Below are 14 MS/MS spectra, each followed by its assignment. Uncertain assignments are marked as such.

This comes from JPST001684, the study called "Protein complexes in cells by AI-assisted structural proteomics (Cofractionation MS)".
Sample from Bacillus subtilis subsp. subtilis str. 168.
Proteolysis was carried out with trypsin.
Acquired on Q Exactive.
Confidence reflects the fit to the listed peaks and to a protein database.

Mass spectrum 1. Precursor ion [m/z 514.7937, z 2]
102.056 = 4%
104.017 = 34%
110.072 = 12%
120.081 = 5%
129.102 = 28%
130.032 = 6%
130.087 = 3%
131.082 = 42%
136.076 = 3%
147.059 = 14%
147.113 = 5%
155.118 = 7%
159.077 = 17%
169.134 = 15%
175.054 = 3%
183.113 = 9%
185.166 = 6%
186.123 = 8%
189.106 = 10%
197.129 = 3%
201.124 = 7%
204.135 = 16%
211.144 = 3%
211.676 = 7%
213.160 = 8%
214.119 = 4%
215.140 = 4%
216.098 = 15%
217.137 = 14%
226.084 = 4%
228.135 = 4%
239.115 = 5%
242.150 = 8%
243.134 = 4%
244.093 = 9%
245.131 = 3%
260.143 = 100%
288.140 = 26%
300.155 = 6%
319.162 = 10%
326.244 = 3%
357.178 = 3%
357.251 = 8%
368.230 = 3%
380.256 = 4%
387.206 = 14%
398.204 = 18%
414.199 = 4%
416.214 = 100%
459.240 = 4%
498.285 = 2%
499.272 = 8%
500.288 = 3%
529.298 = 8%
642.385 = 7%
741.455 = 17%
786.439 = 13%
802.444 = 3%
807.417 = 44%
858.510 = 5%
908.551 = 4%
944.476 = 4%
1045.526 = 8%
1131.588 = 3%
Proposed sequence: C[+71.0371]IVIIPN[+0.9840]GK (strong)
Protein: Threonine synthase (thrC, P04990)
Protein positions: 101-109
Neutral mass: 1027.573 Da
What each peak is:
260.143: a2
416.214: y4
129.102: y1-18
288.140: b2
398.204: y4-18
741.455: y7
204.135: y2
387.206: b3
147.059: a1
319.162: y3
529.298: y5
213.160: internal IV
186.123: y2-18
642.385: y6
185.166: internal IV-28
147.113: y1
211.144: internal IP
500.288: b4
130.087: y1-17
326.244: internal IVI

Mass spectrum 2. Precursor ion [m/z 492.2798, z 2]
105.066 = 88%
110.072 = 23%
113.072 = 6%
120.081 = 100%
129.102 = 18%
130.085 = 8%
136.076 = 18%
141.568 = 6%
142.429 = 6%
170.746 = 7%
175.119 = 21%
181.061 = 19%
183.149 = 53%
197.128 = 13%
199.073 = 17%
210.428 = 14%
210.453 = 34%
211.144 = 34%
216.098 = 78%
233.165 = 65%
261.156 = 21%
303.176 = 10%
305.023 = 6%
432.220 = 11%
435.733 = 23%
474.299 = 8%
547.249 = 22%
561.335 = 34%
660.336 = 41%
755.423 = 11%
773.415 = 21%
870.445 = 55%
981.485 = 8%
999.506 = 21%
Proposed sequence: LPIIDE[+14.0157]GGR (weak)
Neutral mass: 982.545 Da
What each peak is:
183.149: a2
660.336: y6
211.144: b2
435.733: y8^2+
547.249: y5
773.415: y7
175.119: y1
432.220: y4

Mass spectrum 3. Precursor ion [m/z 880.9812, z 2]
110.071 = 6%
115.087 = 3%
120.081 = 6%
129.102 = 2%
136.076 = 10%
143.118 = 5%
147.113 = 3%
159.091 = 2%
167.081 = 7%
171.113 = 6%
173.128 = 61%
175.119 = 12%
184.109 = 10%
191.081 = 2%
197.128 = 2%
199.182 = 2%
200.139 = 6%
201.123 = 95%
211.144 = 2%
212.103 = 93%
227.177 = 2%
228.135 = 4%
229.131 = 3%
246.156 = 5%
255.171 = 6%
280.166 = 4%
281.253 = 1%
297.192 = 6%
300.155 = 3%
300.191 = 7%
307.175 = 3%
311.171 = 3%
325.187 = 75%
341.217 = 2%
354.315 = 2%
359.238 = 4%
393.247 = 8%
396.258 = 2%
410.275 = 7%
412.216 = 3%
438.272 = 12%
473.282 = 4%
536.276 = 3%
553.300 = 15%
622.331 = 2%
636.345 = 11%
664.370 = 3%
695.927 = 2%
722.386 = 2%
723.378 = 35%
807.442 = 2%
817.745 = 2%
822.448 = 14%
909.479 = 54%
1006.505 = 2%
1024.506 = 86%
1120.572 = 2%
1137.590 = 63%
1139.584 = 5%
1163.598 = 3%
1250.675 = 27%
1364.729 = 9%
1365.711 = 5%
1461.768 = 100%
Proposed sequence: SLVPNLLDSVSYNLAR (very strong)
Share of listed intensity explained: 88%
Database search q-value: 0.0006
Protein: Phenylalanine--tRNA ligase beta subunit (pheT, P17922)
Protein positions: 556-571
Neutral mass: 1759.948 Da
What each peak is:
1461.768: y13
201.123: b2
212.103: internal PN
1024.506: y9
325.187: internal PNL
1137.590: y10
173.128: a2
909.479: y8
723.378: y6
1250.675: y11
553.300: internal PNLLD
822.448: y7
438.272: internal PNLL
175.119: y1
636.345: y5
136.076: immonium Y
184.109: internal PN-28
1364.729: y12
300.191: b3
200.139: internal NL-28
246.156: y2
359.238: y3
473.282: y4
228.135: internal NL
229.131: y2-17
311.171: internal VPN
341.217: internal NLL
227.177: internal LL
199.182: internal LL-28
1120.572: y10-17
722.386: y13-18^2+
1006.505: y9-18
197.128: internal VP

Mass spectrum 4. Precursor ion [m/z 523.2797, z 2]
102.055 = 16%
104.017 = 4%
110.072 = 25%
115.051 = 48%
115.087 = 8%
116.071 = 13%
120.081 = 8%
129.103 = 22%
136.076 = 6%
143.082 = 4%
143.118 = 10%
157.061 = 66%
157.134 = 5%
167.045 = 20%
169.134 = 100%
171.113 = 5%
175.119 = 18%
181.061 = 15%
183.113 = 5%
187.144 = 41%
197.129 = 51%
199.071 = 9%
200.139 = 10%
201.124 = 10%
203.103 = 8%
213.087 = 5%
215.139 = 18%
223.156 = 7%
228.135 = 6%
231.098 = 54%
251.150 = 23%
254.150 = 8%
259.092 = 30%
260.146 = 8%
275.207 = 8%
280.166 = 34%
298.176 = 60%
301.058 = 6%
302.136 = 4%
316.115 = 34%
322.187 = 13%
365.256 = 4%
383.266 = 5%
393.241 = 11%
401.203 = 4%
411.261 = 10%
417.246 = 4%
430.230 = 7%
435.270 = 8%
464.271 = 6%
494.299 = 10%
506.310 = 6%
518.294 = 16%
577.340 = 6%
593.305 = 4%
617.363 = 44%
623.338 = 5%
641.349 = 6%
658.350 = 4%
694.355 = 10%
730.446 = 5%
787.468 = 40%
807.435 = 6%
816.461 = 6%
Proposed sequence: no reliable match
Neutral mass: 1044.545 Da

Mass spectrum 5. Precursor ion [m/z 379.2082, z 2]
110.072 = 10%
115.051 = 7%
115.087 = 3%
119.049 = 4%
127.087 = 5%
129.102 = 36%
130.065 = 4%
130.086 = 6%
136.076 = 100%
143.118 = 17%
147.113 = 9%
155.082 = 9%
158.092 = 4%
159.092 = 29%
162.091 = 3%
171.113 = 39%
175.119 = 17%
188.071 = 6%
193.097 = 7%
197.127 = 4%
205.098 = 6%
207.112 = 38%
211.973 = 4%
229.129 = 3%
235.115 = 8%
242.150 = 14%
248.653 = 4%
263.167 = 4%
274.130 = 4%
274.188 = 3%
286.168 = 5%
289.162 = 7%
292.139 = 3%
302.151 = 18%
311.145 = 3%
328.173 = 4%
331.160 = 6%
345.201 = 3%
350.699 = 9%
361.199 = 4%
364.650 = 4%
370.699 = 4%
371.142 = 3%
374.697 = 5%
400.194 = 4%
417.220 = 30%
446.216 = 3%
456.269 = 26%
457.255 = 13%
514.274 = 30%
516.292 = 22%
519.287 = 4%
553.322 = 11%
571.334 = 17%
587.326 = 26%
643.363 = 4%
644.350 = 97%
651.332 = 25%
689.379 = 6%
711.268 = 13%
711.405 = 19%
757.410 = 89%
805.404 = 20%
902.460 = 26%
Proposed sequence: GGGRKPW (moderate)
Neutral mass: 756.402 Da
What each peak is:
757.410: precursor
159.092: immonium W
456.269: b5
302.151: y2
553.322: b6
350.699: y6^2+
115.051: b2
205.098: y1
328.173: b4
643.363: y5
370.699: precursor-17^2+
311.145: b4-17

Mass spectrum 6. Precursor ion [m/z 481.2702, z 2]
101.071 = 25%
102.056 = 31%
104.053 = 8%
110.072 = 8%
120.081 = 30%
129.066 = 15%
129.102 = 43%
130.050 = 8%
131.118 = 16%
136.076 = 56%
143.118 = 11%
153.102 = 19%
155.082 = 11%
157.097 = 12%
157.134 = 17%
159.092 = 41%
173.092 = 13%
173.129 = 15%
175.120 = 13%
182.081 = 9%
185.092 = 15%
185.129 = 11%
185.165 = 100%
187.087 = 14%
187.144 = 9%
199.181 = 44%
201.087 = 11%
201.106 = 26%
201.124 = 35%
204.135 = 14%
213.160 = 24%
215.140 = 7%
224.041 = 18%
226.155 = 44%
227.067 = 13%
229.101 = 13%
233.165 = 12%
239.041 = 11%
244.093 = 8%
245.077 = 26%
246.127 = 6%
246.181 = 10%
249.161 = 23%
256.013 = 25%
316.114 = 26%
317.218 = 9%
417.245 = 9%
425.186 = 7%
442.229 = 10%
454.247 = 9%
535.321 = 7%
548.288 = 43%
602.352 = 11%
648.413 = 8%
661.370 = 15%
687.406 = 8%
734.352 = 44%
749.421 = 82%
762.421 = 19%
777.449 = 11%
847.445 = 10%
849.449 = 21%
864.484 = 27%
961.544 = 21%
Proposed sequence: PSELAFLGK (strong)
Share of listed intensity explained: 16%
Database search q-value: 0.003
Protein: tRNA threonylcarbamoyladenosine biosynthesis protein TsaB (tsaB, O05516)
Protein positions: 192-200
Neutral mass: 960.526 Da
What each peak is:
129.102: y1-18
102.056: immonium E
120.081: immonium F
864.484: y8
185.092: b2
204.135: y2
157.097: a2
777.449: y7
317.218: y3
648.413: y6
535.321: y5

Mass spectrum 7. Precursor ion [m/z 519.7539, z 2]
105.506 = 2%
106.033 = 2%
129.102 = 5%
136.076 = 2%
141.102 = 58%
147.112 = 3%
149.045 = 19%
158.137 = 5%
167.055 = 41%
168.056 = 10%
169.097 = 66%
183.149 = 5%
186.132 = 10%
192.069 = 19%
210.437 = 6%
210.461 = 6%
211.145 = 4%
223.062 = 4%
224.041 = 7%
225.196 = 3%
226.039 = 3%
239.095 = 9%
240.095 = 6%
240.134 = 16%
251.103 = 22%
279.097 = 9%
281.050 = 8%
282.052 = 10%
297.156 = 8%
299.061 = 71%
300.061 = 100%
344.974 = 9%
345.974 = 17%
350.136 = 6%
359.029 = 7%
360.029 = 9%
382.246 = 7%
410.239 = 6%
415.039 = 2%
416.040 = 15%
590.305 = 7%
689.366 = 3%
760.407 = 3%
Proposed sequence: no reliable match
Neutral mass: 1037.493 Da

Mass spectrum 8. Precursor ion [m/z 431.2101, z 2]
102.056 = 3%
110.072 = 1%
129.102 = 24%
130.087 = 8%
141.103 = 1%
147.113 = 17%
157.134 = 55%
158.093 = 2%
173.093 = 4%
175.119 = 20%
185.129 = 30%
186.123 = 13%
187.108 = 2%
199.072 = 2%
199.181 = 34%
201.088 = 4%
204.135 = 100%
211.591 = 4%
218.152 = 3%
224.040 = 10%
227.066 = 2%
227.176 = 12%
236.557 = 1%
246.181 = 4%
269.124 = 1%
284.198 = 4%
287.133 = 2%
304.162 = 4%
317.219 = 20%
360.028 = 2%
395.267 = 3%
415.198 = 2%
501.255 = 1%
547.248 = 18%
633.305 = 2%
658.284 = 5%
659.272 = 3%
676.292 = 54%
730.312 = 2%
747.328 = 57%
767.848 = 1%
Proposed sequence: LAEDQER as its M+1 isotope (very strong)
Share of listed intensity explained: 48%
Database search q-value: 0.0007
Protein: DNA polymerase III PolC-type (polC, P13267)
Protein positions: 182-188
Neutral mass: 860.406 Da (M+1 peak)
What each peak is:
747.328: y6
157.134: a2
676.292: y5
185.129: b2
175.119: y1
547.248: y4
658.284: y5-18
304.162: y2
173.093: internal AE-28
201.088: internal AE
102.056: immonium E
415.198: y3-17
287.133: y2-17
158.093: y1-17

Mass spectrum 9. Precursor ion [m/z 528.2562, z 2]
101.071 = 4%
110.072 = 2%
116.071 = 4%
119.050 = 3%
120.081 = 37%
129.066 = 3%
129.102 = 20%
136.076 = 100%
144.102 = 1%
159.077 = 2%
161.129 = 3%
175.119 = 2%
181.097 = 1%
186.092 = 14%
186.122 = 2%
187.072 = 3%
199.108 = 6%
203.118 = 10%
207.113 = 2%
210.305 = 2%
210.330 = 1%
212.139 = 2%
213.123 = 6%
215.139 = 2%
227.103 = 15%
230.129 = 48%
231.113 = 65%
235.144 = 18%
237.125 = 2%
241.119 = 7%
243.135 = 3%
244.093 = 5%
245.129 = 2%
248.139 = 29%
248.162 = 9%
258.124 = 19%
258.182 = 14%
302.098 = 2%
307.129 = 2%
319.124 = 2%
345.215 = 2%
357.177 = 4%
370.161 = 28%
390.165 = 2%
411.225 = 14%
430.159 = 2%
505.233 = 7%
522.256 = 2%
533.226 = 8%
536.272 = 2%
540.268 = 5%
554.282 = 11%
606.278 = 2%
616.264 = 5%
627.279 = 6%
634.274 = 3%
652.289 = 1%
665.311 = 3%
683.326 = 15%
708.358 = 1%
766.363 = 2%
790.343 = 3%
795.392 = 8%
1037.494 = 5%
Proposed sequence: QFPEE[+14.0157]YTK (weak); or QFPE[+14.0157]EYTK (weak)
Protein: Global transcriptional regulator CodY (codY, P39779)
Protein positions: 70-77
Neutral mass: 1054.498 Da
What each peak is for the leading candidate:
136.076: immonium Y
120.081: immonium F
248.139: a2
370.161: internal PEE[+14.0157]
129.102: y1-18
258.124: b2-18
227.103: internal PE
683.326: y5
411.225: y3
554.282: y4
248.162: y2
533.226: internal PEE[+14.0157]Y
199.108: internal PE-28
627.279: b5-18
101.071: a1
634.274: internal PEE[+14.0157]YT
665.311: y5-18
790.343: b6-18
245.129: internal FP
536.272: y4-18
307.129: internal E[+14.0157]Y

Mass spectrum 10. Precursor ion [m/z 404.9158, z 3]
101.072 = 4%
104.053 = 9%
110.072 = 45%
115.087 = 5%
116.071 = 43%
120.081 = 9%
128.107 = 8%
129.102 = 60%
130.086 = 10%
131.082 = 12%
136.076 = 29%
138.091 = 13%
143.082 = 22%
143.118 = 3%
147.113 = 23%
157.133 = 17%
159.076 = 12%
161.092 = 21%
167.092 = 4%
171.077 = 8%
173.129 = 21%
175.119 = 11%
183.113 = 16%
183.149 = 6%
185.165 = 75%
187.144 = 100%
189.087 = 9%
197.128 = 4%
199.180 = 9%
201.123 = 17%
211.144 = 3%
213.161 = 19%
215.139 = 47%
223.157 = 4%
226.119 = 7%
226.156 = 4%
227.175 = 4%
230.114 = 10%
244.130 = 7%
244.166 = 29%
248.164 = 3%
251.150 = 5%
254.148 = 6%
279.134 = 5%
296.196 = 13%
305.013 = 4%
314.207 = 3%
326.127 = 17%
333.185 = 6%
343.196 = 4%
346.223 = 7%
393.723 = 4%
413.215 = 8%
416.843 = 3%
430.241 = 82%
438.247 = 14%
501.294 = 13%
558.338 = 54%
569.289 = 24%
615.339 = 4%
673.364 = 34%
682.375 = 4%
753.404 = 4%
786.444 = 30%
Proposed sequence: IVTLLDKPSGR[+14.0157] (weak)
Neutral mass: 1211.726 Da
What each peak is:
430.241: y4
185.165: a2
558.338: y5
673.364: y6
786.444: y7
213.161: b2
296.196: b3-18
413.215: y4-17
333.185: y3
393.723: y7^2+
314.207: b3

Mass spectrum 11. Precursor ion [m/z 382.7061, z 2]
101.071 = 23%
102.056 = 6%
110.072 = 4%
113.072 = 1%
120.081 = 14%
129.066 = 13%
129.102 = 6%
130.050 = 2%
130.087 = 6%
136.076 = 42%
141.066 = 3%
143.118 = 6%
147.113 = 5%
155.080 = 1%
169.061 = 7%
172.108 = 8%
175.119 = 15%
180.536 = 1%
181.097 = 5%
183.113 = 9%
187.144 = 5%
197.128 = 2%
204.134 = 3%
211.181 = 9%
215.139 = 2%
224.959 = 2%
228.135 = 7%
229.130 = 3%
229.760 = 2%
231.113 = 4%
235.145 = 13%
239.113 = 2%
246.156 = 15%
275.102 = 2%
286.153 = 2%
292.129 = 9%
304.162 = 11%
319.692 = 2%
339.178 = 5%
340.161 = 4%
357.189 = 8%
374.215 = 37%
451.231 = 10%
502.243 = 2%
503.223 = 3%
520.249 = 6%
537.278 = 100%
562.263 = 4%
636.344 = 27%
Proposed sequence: GAVYQGR[+14.0157] (moderate)
Neutral mass: 763.398 Da
What each peak is:
537.278: y4
136.076: immonium Y
374.215: y3
636.344: y5
101.071: a2
246.156: y2
129.066: b2
292.129: internal YQ
172.108: y1-17
357.189: y3-17
228.135: b3
520.249: y4-17
229.130: y2-17

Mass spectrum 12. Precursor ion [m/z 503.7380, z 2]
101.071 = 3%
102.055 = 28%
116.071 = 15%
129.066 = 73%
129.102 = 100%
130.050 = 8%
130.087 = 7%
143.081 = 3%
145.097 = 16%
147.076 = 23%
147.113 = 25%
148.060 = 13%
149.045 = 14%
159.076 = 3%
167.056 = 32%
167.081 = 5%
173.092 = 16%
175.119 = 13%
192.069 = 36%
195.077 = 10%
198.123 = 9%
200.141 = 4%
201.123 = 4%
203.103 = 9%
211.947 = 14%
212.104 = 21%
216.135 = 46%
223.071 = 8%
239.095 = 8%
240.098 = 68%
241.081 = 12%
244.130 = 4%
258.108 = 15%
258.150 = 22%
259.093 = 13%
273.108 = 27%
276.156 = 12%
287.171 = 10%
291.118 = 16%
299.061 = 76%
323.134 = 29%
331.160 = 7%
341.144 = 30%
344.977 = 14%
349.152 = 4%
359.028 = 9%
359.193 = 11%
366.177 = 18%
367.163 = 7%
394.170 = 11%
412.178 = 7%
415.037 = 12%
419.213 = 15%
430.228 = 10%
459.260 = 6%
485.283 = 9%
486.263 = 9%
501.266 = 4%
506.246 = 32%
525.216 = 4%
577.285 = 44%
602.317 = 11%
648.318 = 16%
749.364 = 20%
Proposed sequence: EQTAASKE[+14.0157]E (strong)
Share of listed intensity explained: 35%
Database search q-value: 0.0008
Protein: Uncharacterized membrane protein YceF (yceF, O34447)
Protein positions: 249-257
Neutral mass: 1005.461 Da
What each peak is:
240.098: b2-18
577.285: y5
506.246: y4
341.144: b3-18
102.055: a1
273.108: y2-18
749.364: y7
366.177: y7-18^2+
291.118: y2
648.318: y6
419.213: y3
258.108: b2
148.060: y1
241.081: b2-17
359.193: internal SKE[+14.0157]
430.228: internal ASKE[+14.0157]
287.171: internal ASK
130.050: y1-18
331.160: a3
412.178: b4-18
244.130: internal TAA
101.071: immonium Q

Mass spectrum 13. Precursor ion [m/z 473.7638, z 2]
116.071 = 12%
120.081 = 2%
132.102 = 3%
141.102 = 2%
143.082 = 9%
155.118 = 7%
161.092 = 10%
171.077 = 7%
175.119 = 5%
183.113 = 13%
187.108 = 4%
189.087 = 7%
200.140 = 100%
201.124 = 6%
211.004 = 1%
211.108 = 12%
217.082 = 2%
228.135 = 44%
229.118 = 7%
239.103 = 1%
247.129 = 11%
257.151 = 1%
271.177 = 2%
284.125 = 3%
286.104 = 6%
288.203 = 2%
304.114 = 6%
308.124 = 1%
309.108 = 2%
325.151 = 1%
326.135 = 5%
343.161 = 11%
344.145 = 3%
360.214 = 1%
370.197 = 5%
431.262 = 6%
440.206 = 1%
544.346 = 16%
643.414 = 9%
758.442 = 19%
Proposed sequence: STDVLE[+14.0157]IR (strong)
Share of listed intensity explained: 26%
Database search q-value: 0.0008
Protein: Pyruvate kinase (pyk, P80885)
Protein positions: 197-204
Neutral mass: 945.513 Da
What each peak is:
758.442: y6
544.346: y4
161.092: a2
643.414: y5
189.087: b2
171.077: b2-18
431.262: y3
304.114: b3
286.104: b3-18
175.119: y1
288.203: y2
271.177: y2-17

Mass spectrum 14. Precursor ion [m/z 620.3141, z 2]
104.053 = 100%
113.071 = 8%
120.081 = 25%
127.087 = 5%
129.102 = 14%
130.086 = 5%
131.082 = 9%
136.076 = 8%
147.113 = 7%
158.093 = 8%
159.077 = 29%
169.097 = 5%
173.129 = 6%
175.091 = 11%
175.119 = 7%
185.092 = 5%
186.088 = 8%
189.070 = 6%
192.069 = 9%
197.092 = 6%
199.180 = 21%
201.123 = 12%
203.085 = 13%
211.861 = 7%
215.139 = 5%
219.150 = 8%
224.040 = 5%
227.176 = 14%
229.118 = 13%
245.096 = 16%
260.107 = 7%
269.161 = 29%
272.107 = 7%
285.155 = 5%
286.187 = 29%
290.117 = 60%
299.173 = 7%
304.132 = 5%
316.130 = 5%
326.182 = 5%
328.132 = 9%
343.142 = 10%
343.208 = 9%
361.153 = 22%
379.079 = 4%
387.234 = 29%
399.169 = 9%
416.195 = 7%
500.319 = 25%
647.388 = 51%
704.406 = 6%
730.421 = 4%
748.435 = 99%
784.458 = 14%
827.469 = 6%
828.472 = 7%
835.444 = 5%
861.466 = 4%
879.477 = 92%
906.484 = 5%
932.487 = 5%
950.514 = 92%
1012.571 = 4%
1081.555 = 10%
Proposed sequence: TGMAMTFITPR[+14.0157] (weak)
Neutral mass: 1238.614 Da
What each peak is:
104.053: immonium M
748.435: y6
879.477: y7
950.514: y8
290.117: b3
647.388: y5
159.077: b2
387.234: y3
269.161: y2-17
286.187: y2
120.081: immonium F
500.319: y4
361.153: b4
203.085: internal MA
175.091: internal MA-28
1081.555: y9
343.142: b4-18
131.082: a2
260.107: internal GMA
272.107: b3-18
189.070: internal GM
304.132: internal AMT
215.139: internal IT
730.421: y6-18
861.466: y7-18